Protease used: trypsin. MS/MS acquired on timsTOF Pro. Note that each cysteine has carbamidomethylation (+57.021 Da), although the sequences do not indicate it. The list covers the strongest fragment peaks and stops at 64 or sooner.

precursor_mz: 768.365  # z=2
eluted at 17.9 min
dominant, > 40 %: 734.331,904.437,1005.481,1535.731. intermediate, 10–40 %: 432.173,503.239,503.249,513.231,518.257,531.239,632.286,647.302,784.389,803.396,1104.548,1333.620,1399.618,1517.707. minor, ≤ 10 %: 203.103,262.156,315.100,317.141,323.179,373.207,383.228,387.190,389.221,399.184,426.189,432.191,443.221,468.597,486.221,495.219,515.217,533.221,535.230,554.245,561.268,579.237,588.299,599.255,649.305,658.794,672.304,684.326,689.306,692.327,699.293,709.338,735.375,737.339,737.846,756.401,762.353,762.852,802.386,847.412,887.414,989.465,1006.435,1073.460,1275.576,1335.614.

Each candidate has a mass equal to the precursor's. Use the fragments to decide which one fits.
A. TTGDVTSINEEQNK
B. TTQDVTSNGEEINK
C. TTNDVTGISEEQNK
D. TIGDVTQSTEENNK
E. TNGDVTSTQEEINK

TTNDVTGISEEQNK, listed as C. Matched fragment ions of the b and y series: 6 for A, 4 for B, 18 for C, 4 for D and 1 for E.

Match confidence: 99%
Fragment assignments:
y9	1005.481
y6	734.331
y8	904.437
b4	432.173
b5-18	513.231
b5	531.239
b6	632.286
y9^2	503.249
b8-18	784.389
y5	647.302
y4	518.257
y12	1333.620
y10	1104.548
y7	847.412
y8-17	887.414
b8	802.386
b7	689.306
b2	203.103
y13-17^2	709.338
y12-17^2	658.794
b3	317.141
y3	389.221
b12	1275.576